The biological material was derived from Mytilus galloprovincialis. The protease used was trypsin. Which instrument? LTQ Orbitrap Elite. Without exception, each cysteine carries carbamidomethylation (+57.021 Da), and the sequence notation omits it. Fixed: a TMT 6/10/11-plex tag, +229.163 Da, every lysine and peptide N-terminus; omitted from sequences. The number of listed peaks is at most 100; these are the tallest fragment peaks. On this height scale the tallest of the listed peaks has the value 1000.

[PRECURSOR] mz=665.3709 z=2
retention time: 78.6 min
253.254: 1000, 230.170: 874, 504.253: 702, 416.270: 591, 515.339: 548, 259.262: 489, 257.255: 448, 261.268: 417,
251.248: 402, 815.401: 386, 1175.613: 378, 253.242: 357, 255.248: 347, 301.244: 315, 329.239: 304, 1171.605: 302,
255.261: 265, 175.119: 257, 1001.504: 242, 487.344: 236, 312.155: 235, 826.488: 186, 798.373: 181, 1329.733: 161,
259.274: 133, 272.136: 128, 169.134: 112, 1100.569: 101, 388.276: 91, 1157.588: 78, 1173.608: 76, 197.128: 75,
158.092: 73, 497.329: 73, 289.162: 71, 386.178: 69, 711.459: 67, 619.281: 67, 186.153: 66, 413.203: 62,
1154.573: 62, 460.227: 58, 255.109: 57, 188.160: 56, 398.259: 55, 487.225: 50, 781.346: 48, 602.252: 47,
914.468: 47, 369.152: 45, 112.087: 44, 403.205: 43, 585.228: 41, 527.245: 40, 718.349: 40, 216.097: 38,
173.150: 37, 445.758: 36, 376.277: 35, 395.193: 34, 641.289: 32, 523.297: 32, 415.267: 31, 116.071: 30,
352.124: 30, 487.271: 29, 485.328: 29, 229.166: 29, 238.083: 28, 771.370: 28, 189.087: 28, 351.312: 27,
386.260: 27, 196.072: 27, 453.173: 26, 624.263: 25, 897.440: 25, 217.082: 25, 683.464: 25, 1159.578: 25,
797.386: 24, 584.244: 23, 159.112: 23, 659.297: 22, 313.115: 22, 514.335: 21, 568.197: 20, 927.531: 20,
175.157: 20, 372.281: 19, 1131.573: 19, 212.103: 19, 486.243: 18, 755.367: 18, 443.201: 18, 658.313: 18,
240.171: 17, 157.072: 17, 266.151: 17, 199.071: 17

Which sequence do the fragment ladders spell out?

Taking the precursor at m/z 665.3709 with its charge of 2+, we get a neutral mass of 1328.727 Da.

y ladder as read from the C-terminus, with water plus a proton (19.018) as the base:
y1 175.119: +156.101 = R
y2 289.162: +114.043 = N
y3 403.205: +114.043 = N
y4 504.253: +101.048 = T
y5 619.281: +115.028 = D
y6 718.349: +99.068 = V
y7 815.401: +97.052 = P
y8 914.468: +99.067 = V
y9 1001.504: +87.036 = S
Last y ion to MH+: 328.23 = V with the terminal +229.16

b ladder (N-terminus first), start = proton (1.007):
b1 329.239: +328.232 = V with the terminal +229.16
b2 416.270: +87.031 = S
b3 515.339: +99.069 = V
b5 711.459: +196.120 = maybe P + V; order not shown
b6 826.488: +115.029 = D
b7 927.531: +101.043 = T
How far from the last b ion to MH+ minus water? 384.19 = a stretch of undetermined residues

Answer: the peptide is VSVPVDTNNR, with calculated mass 1328.725 Da.

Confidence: very strong
Fragment annotation: 112.087 is imm R-NH3; 158.092 is y1-NH3; 175.119 is y1; 230.170 is whole tag; 272.136 is y2-NH3; 289.162 is y2; 301.244 is a1; 312.155 is internal-PVD; 329.239 is b1; 386.178 is y3-NH3; 388.276 is a2; 398.259 is b2-H2O; 403.205 is y3; 413.203 is internal-PVDT; 416.270 is b2; 486.243 is y4-H2O; 487.225 is y4-NH3; 487.344 is a3; 497.329 is b3-H2O; 504.253 is y4; 515.339 is b3; 527.245 is internal-PVDTN; 602.252 is y5-NH3; 619.281 is y5; 641.289 is internal-PVDTNN; 683.464 is a5; 711.459 is b5; 718.349 is y6; 797.386 is y7-H2O; 798.373 is y7-NH3; 815.401 is y7; 826.488 is b6; 897.440 is y8-NH3; 914.468 is y8; 927.531 is b7; 1001.504 is y9; 1329.733 is precursor